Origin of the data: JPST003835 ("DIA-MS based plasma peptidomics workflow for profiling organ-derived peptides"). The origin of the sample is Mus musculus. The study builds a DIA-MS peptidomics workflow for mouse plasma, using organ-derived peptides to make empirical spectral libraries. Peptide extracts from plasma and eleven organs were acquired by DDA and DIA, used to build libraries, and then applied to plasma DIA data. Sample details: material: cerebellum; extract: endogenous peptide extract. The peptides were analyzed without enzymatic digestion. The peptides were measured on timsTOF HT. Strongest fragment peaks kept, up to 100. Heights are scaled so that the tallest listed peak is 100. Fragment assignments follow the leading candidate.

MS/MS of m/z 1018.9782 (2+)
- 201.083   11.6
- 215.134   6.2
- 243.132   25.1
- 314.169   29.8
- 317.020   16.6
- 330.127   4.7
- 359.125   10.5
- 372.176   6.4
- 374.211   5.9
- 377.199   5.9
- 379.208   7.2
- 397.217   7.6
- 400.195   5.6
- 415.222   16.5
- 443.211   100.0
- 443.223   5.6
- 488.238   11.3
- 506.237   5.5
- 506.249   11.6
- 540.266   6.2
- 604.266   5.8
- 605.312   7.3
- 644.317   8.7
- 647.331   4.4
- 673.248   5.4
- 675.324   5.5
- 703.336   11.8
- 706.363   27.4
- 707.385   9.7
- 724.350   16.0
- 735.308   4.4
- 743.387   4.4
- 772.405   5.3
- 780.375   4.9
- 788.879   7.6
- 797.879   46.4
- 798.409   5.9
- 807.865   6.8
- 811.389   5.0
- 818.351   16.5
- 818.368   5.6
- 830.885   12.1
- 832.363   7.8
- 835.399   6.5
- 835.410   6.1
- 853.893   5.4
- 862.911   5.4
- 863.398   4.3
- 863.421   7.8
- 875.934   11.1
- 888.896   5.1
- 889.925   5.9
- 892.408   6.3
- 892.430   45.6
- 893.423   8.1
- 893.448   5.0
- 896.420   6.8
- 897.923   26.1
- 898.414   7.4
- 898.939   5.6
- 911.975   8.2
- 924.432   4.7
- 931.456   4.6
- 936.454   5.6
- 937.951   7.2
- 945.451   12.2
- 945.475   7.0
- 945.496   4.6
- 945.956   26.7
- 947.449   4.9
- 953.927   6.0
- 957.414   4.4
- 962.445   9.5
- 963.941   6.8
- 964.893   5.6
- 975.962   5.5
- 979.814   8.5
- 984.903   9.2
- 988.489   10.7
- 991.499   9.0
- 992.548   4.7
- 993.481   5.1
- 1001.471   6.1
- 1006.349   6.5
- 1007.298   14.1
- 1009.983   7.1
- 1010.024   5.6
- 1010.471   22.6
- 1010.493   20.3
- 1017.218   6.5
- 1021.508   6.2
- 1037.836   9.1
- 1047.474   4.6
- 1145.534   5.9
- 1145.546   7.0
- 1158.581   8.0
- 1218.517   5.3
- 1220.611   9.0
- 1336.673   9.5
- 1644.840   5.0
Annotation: 377.199 y3, 506.249 y4, 605.312 y5, 706.363 y6, 835.399 y7, 892.430 y8, 991.499 y9, 797.879 y14(2+), 897.923 y16(2+), 962.445 y17(2+), 243.132 b2, 314.169 b3, 443.211 b4, 540.266 b5, 703.336 b6, 818.351 b7, 1145.534 b10, 945.451 b17(2+), 488.238 y4-18, 818.368 y7-17, 788.879 y14-18(2+), 853.893 y15-17(2+), 888.896 y16-18(2+), 953.927 y17-17(2+), 936.454 b17-18(2+), 1009.983 parent-18(2+), 1010.471 parent-17(2+), 330.127 EAE internal, 945.956 b17(2+) isotope
Call: LEAEPYDDIVGETVEKTE
Estimated confidence: 99%
PTMs: none; Formula: C88H137N19O36; Calculated monoisotopic mass: 2035.9474 Da; Precursor mass error: -2.7 ppm; Share of listed intensity explained: 49%; Bond coverage: 15 of 17; Source protein: Microtubule-associated protein 4 (Map4, P27546); Precursor neutral mass: 2035.942 Da; Residues the ladder does not order: D8-I9, K16-T17